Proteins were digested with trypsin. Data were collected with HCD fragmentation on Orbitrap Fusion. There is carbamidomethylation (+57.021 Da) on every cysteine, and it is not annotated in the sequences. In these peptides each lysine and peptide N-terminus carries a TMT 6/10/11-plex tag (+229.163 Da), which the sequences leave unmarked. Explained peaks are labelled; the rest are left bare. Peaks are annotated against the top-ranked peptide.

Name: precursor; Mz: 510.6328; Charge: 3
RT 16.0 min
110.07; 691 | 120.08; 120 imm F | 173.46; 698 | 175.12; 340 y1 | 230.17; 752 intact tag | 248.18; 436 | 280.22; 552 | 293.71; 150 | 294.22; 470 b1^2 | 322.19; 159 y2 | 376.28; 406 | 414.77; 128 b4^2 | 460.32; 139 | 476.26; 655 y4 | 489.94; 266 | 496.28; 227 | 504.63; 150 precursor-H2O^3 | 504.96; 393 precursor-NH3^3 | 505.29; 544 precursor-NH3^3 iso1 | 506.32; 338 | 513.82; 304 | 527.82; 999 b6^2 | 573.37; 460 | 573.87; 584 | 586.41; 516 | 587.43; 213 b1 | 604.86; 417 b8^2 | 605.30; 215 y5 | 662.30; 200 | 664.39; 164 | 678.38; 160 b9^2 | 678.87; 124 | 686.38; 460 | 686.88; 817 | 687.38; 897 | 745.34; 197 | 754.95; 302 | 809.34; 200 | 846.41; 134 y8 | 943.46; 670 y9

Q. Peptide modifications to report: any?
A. Nope.

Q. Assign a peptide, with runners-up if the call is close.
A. {"KPSGPEPGFR": "near certain"}